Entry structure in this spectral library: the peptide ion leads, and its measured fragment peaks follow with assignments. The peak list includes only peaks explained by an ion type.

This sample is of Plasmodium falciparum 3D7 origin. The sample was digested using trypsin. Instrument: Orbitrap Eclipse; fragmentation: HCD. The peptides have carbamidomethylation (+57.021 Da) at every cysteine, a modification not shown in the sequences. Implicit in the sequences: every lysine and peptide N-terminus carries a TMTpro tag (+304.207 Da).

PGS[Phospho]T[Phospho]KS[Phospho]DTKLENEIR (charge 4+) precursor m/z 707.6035
175.119   6273 (y_1); 288.203   9999 (y_2);
305.215   5449 (intact tag); 459.289   1920 (b_2);
528.311   2231 (b_3-H3PO4); 531.289   2666 (y_4);
653.887   5210 (y_8++); 660.331   1135 (y_5);
711.401   2364 (y_9++); 745.910   1663 (y_10-H3PO4++);
773.416   2199 (y_6)
Est. probability: 98%

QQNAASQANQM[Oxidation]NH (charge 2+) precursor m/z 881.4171
110.071   6013 (imm. H); 156.077   9999 (y_1);
270.120   4572 (y_2); 353.157   3170 (y_3-CH4SO);
405.278   1732 (a_1); 433.273   5867 (b_1);
464.188   2207 (y_8-H2O++); 561.330   3081 (b_2);
675.376   4221 (b_3); 746.412   6056 (b_4);
817.450   6920 (b_5); 849.418   4043 (precursor-CH4SO++);
904.482   3572 (b_6); 1032.541   3632 (b_7);
1103.582   2448 (b_8); 1217.615   2241 (b_9)
Est. probability: 99%